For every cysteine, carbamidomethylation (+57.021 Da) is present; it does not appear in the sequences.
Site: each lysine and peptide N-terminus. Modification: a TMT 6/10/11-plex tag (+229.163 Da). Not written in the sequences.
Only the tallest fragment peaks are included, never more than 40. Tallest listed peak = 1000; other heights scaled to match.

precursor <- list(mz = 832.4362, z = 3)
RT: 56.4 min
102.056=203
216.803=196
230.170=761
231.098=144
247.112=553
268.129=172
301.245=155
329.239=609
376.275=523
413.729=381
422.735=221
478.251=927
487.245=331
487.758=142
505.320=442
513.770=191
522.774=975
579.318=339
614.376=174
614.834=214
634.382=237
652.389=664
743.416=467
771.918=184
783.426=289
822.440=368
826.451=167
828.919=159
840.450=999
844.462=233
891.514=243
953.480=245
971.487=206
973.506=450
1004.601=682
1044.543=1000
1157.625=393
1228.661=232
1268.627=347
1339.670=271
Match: no confident match
Neutral mass: 2494.287 Da

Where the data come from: The analysed material came from Rattus norvegicus. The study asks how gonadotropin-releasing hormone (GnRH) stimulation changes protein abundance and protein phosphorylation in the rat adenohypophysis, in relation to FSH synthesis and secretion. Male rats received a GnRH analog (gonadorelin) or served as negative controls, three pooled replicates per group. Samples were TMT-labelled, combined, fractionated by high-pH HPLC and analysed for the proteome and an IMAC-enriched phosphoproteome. Sample conditions: material: adenohypophysis; multiplexed conditions: negative control and GnRH (gonadorelin) treated. The peptides come from proteins digested with trypsin. The mass spectrometer used was Q Exactive HF, with HCD as the fragmentation method.